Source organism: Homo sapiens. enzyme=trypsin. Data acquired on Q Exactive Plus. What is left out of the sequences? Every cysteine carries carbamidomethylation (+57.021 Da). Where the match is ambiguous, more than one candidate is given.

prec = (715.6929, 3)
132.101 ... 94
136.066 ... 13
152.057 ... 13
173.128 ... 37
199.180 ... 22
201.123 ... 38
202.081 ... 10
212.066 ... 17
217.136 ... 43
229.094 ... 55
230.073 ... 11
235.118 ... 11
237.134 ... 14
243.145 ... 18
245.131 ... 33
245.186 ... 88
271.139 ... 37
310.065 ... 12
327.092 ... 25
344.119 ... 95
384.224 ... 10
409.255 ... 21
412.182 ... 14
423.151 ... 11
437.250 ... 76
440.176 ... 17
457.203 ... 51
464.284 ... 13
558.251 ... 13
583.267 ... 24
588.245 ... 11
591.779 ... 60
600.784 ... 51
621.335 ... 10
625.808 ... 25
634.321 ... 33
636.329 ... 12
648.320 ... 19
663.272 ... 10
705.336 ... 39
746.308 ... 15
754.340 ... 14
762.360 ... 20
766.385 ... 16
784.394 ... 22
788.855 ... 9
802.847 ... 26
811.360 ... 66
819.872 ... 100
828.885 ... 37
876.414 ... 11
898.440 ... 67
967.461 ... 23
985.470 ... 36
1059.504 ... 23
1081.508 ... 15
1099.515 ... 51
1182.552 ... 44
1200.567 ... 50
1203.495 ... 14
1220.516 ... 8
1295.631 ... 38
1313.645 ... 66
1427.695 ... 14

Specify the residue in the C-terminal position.
Leucine or isoleucine, written L/I.

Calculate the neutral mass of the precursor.
The m/z less the proton mass (1.00728), all multiplied by 3, is 2144.057 Da.

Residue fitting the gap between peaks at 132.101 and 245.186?
Observed difference: 113.085. Matching residue: leucine or isoleucine (L/I). Residue mass: 113.084.

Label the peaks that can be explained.
* 132.101 = y1 +I
* 245.186 = y2 +L
* 201.123 = b2 +SI
* 437.250 = b4 +VH
* 621.335 = b6 +PS
* 784.394 = b7 +Y
* 898.440 = b8 +N
* 985.470 = b9 +S
* 1099.515 = b10 +N
* 1200.567 = b11 +T
* 600.784 = b11(2+)
* 1313.645 = b12 +L
* 1427.695 = b13 +N
* 828.885 = b15(2+) +ND
* 766.385 = b7-H2O
* 967.461 = b9-H2O
* 1081.508 = b10-H2O
* 1182.552 = b11-H2O
* 591.779 = b11-H2O(2+)
* 1295.631 = b12-H2O
* 648.320 = b12-H2O(2+)
* 705.336 = b13-H2O(2+)
* 762.360 = b14-H2O(2+)
* 819.872 = b15-H2O(2+)
* 876.414 = b16-H2O(2+)
* 173.128 = a2
* 409.255 = a4
* 202.081 = int NS
* 217.136 = int IM-CO
* 229.094 = int NN
* 235.118 = int HP
* 237.134 = int VH
* 245.131 = int IM
* 344.119 = int NND
* 457.203 = int LNND
* 663.272 = int PSYNSN

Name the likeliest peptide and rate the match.
SIVHPSYNSNTLNNDIMLI (confidence 99%)

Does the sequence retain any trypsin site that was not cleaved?
Missed sites: 0.

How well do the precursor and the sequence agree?
Theory gives m/z 715.6930; the error is then -0.2 ppm.